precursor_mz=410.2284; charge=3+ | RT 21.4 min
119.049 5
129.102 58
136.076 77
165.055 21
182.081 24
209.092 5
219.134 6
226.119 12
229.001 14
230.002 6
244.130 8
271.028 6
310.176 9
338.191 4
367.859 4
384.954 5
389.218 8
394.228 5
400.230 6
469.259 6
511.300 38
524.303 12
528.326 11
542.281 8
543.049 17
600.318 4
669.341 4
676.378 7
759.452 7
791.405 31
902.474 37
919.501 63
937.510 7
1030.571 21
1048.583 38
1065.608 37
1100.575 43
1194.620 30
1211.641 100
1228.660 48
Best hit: KKRDIYDKY
Est. probability: 99%
Modifications: none
Calculated monoisotopic mass: 1227.6612 Da
Precursor error: +1.8 ppm
Intensity explained: 49%
Backbone bonds with an ion: 5 of 8
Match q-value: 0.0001
Source protein: DnaJ homolog subfamily B member 6 (DNAJB6, O75190)
Protein positions: 60-68
Order not shown by the fragments: R3-D4, I5-D7
Marked peaks: 182.081 is y1 | 310.176 is y2 | 1100.575 is y8 | 129.102 is b2^2+ | 528.326 is b4 | 919.501 is b7 | 524.303 is b8^2+ | 542.281 is y8-NH3^2+ | 511.300 is b4-NH3 | 394.228 is b6-NH3^2+ | 902.474 is b7-NH3 | 1030.571 is b8-NH3 | 244.130 is int. DK | 400.230 is int. KRD | 136.076 is immonium Y

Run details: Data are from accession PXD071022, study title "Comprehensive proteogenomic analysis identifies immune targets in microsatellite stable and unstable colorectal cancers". The biological source of the sample is Homo sapiens. Experimental condition: material: primary tumor tissue (colon); clinical group: colorectal adenocarcinoma; extract: HLA class I peptides (W6/32 immunoprecipitation). Prep note: protease digestion skipped. The instrument used was Orbitrap Ascend.